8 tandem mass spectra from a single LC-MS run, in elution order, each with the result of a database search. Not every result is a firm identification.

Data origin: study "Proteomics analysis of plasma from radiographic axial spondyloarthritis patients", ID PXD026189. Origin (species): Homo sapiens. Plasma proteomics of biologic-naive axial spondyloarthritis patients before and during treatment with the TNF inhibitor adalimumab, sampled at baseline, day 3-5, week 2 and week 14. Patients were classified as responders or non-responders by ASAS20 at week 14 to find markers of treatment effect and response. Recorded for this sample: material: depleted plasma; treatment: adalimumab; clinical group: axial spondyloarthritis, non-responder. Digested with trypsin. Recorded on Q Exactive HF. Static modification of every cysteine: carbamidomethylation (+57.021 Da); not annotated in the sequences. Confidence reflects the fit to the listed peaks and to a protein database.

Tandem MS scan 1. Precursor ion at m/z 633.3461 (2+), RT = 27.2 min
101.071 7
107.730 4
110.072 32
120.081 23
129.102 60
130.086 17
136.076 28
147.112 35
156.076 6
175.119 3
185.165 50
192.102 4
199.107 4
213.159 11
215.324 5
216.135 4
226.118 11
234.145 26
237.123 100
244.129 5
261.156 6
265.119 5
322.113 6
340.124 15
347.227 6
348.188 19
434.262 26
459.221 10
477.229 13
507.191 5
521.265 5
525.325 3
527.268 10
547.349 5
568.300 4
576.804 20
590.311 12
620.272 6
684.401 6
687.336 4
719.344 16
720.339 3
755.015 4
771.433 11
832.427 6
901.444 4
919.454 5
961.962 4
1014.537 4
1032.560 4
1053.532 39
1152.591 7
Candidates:
* LVN[-17.0265]GQSHISLSK | 0.40
* LVNGQ[-17.0265]SHISLSK | 0.30
* other | 0.30
Matched peaks for the first candidate: 129.10 y(1)-18, 185.17 a(2), 1053.53 y(10), 147.11 y(1), 110.07 H immonium, 234.15 y(2), 434.26 y(4), 576.80 y(11)^2+, 130.09 y(1)-17, 719.34 b(7), 771.43 y(7), 213.16 b(2), 527.27 y(10)^2+, 101.07 Q immonium, 1152.59 y(11), 684.40 y(6), 347.23 y(3), 832.43 b(8), 547.35 y(5), 919.45 b(9), 901.44 b(9)-18, 1014.54 b(10)-18, 216.14 y(2)-18

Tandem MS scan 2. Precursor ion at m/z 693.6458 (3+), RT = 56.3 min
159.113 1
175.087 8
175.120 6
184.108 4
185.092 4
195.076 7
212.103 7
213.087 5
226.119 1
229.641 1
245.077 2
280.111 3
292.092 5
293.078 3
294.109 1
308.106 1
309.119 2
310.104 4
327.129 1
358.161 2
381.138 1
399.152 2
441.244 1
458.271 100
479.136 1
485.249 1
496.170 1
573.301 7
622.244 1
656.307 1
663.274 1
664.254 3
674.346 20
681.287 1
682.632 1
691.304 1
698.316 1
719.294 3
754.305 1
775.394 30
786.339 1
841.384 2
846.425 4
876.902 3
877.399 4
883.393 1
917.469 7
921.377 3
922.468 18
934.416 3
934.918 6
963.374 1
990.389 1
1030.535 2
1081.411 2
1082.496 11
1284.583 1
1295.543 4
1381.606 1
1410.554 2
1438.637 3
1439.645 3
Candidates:
* NPDADKGPW[+15.9949]CFTTDPSVR | 0.85
* other | 0.15
Precursor mass error: -0.4 ppm
Cleavages seen: 13 of 17
Source protein: Plasminogen (PLG, P00747)
Residues: 428-445
Organism: Homo sapiens
Matched peaks: 458.27 y(4), 775.39 y(7), 674.35 y(6), 922.47 y(8), 1082.50 y(9), 195.08 b(2)-17, 212.10 b(2), 573.30 y(5), 934.92 y(16)^2+ isotope, 175.12 y(1), 213.09 int(PD), 184.11 a(2), 185.09 int(PS), 877.40 y(15)^2+ isotope, 310.10 b(3)-17, 934.42 y(16)^2+, 876.90 y(15)^2+, 1439.65 y(12) isotope, 280.11 int(CF-28), 1438.64 y(12), 399.15 int(PDAD), 309.12 b(3)-18, 841.38 y(14)^2+, 308.11 int(CF), 1381.61 y(11), 698.32 b(7), 327.13 b(3), 681.29 b(7)-17, 496.17 b(5)-17, 441.24 y(4)-17, 381.14 b(4)-17, 485.25 int(KGPW[+15.9949]), 229.64 y(4)^2+, 1284.58 y(10), 691.30 y(11)^2+

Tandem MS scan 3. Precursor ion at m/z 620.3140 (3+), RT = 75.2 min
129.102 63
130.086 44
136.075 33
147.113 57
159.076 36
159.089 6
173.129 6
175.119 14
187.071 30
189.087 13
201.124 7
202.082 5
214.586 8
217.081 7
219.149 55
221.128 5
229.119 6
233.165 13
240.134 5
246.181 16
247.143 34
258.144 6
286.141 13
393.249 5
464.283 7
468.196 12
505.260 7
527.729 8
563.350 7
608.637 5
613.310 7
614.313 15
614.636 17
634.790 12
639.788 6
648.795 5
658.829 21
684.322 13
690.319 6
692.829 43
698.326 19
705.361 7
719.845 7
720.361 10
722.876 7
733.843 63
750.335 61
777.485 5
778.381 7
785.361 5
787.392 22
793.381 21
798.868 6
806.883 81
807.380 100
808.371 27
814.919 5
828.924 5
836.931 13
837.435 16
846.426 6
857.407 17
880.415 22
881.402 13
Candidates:
* DAVEKPQEFTIVAFVK with a calcium ion in place of two protons (+37.947 Da); the site is not settled | 0.90
Source protein: Apolipoprotein B-100 (APOB, P04114)
Residues: 2044-2059
Organism: Homo sapiens
Matched peaks: 807.38 b(14)^2+, 733.84 b(13)^2+, 129.10 y(1)-18, 147.11 y(1), 219.15 int(FV-28), 130.09 y(1)-17, 159.08 a(2), 247.14 int(FV), 187.07 b(2), 787.39 y(13)^2+, 658.83 y(11)^2+, 698.33 b(12)^2+, 614.64 precursor-17^3+, 837.44 y(14)^2+ isotope, 246.18 y(2), 614.31 precursor-18^3+, 286.14 b(3), 836.93 y(14)^2+, 468.20 b(8)^2+, 563.35 y(5), 464.28 y(4), 201.12 int(VE-28), 722.88 y(12)^2+, 639.79 b(11)-18^2+, 798.87 b(14)-17^2+, 229.12 int(VE), 258.14 a(3), 777.49 y(7), 648.80 b(11)^2+, 393.25 y(3)

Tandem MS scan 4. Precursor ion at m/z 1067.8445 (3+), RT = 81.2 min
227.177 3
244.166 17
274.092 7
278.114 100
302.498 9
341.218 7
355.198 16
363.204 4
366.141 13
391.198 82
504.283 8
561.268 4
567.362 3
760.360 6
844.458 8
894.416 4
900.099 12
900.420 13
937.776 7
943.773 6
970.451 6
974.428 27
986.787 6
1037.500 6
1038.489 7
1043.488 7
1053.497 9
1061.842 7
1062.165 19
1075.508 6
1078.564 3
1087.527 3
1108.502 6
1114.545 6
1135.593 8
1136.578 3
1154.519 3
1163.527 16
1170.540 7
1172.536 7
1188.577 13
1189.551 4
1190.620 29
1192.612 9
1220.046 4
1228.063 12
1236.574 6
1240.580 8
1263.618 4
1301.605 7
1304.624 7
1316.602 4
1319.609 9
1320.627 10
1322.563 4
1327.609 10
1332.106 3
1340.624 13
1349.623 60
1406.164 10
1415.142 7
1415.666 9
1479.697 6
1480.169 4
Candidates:
* YNILPEKEEFPFALGVQTLPQTCDEPK, carrying a potassium ion in place of a proton (+37.956 Da) at an undetermined site | 0.90
Source protein: Alpha-2-macroglobulin (A2M, P01023)
Residues: 1330-1356
Organism: Homo sapiens
Matched peaks: 278.11 b(2), 391.20 b(3), 1349.62 y(23)^2+, 974.43 y(8), 1062.17 precursor-17^3+, 244.17 y(2), 1163.53 y(20)-18^2+, 355.20 y(3)-18, 1188.58 y(10), 1340.62 y(23)-18^2+, 1228.06 y(21)-17^2+, 1406.16 y(24)^2+, 1415.67 y(12), 504.28 b(4), 1061.84 precursor-18^3+, 341.22 int(NIL), 1301.61 b(10), 1170.54 y(10)-18, 1172.54 y(20)^2+, 1415.14 b(24)^2+, 1114.55 b(19)^2+, 1236.57 y(21)^2+, 1479.70 b(25)^2+, 363.20 a(3), 1316.60 y(11), 227.18 int(IL), 1087.53 y(9), 1154.52 b(9)

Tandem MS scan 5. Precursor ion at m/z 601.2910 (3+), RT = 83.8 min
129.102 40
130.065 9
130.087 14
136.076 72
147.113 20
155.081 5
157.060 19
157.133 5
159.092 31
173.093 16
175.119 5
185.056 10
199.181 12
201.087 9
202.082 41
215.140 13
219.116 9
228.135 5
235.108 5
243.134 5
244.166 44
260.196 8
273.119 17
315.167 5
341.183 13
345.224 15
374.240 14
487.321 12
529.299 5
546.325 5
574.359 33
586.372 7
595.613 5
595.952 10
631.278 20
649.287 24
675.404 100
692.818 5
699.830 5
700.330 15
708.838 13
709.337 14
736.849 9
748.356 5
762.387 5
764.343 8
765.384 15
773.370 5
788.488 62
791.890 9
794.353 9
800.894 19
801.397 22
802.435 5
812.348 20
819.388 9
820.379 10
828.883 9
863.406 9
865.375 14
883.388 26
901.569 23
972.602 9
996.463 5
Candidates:
* SNALDIIFQTDLTGQK + a calcium ion in place of two protons (+37.947 Da) (site open) | 0.40
* other | 0.60
Matched peaks: 202.08 b(2), 129.10 y(1)-18, 801.40 y(14)^2+ isotope, 147.11 y(1), 800.89 y(14)^2+, 273.12 b(3), 765.38 y(13)^2+, 700.33 y(12)-17^2+, 130.09 y(1)-17, 709.34 y(12)^2+ isotope, 708.84 y(12)^2+, 595.95 precursor-17^3+ isotope, 185.06 b(2)-17, 791.89 y(14)-18^2+, 699.83 y(12)-18^2+, 546.33 y(5), 595.61 precursor-17^3+, 315.17 y(3)-17, 529.30 y(5)-17

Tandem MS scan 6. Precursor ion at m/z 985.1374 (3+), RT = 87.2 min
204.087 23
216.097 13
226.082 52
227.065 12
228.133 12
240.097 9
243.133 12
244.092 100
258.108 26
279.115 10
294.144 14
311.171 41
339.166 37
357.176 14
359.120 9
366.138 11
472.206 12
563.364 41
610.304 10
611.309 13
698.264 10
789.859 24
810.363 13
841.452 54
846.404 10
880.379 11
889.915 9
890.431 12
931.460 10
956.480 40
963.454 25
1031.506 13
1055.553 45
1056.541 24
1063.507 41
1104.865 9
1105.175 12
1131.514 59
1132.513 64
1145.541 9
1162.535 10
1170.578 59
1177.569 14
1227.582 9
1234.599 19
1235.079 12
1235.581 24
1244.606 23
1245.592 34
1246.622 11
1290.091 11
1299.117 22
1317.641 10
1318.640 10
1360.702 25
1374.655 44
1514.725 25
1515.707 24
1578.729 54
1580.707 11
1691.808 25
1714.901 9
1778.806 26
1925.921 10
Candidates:
* ENIQDN[+0.9840]ISLFSLGM[+15.9949]GFDVDYDFLKR | 0.85
* ENIQ[+0.9840]DNISLFSLGM[+15.9949]GFDVDYDFLKR | 0.10
Precursor mass error: +1.8 ppm
Cleavages seen: 16 of 24
Source protein: Inter-alpha-trypsin inhibitor heavy chain H2 (ITIH2, P19823)
Residues: 440-464
Organism: Homo sapiens
Matched peaks for the first candidate: 244.09 b(2), 1170.58 y(9), 1578.73 y(13), 841.45 y(6), 226.08 b(2)-18, 1055.55 y(8), 1374.66 y(11), 1063.51 y(18)^2+, 563.36 y(4), 956.48 y(7), 339.17 b(3)-18, 1514.73 y(13)-64, 1691.81 y(14), 963.45 y(16)^2+, 789.86 y(13)^2+, 1235.58 y(21)^2+ isotope, 1299.12 y(22)^2+, 357.18 b(3), 1177.57 y(20)^2+, 216.10 a(2), 810.36 b(7)-18, 227.07 b(2)-17, 228.13 int(NI), 1235.08 y(21)^2+, 1290.09 y(22)-18^2+, 1318.64 y(10) isotope, 698.26 b(6)-17, 846.40 y(14)^2+, 1925.92 y(16), 1317.64 y(10), 931.46 y(16)-64^2+, 889.92 y(15)^2+, 359.12 int(QDN[+0.9840])

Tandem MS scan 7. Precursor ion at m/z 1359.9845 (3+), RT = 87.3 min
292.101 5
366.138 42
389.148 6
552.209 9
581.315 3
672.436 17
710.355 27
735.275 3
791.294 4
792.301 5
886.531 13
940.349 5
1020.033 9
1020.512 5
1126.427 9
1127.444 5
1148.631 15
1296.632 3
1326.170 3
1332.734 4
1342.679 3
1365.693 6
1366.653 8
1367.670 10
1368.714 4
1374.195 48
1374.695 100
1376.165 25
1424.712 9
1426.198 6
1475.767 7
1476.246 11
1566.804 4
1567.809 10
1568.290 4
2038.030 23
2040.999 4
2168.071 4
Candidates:
* EAYCLDGMWTTPPLCLEPCTLSFTEMEKNNLLLK selected as M+3 | 0.60
* other | 0.40
Matched peaks: 1374.70 y(23)^2+ isotope, 1374.20 y(23)^2+, 710.36 int(PPLCLE), 2038.03 y(17), 1567.81 y(13) isotope, 1126.43 b(9), 1424.71 y(24)^2+, 552.21 int(YCLD), 1365.69 y(23)-17^2+, 389.15 int(CLD), 940.35 b(8), 792.30 b(7)-18 isotope, 1332.73 y(11), 1566.80 y(13), 791.29 b(7)-18, 1568.29 y(26)^2+

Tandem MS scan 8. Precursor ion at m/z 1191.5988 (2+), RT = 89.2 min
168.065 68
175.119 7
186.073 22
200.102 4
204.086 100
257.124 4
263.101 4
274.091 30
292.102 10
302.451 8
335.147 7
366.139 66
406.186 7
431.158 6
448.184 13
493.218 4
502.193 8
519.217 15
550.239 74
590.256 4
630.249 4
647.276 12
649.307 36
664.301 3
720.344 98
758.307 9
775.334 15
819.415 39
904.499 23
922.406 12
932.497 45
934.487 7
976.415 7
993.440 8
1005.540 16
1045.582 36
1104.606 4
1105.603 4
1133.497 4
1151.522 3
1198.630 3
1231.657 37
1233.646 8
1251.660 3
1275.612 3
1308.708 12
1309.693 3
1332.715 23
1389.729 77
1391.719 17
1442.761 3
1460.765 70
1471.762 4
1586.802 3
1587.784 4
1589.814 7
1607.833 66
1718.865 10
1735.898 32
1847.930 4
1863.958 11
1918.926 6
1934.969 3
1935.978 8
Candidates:
* ANFDAQQFAGTWLLVAVGSACR | 0.90
Precursor mass error: +10.2 ppm
Cleavages seen: 18 of 21
Source protein: Complement component C8 gamma chain (C8G, P07360)
Residues: 40-61
Organism: Homo sapiens
Matched peaks: 720.34 y(7), 1389.73 y(13), 550.24 y(5), 1460.77 y(14), 1607.83 y(15), 932.50 y(9), 819.42 y(8), 1231.66 y(11), 649.31 y(6), 1045.58 y(10), 1735.90 y(16), 1332.72 y(12), 519.22 b(5), 775.33 b(7), 448.18 b(4), 647.28 b(6), 922.41 b(8), 1863.96 y(17), 1718.87 y(16)-17, 758.31 b(7)-17, 993.44 b(9), 502.19 b(5)-17, 175.12 y(1), 335.15 y(2), 976.42 b(9)-17, 406.19 y(3), 1589.81 y(15)-18, 431.16 b(4)-17, 630.25 b(6)-17, 1133.50 b(11)-18, 493.22 y(4), 200.10 int(AQ), 263.10 int(FD), 257.12 int(QQ), 1442.76 y(14)-18, 1934.97 y(18), 1151.52 b(11)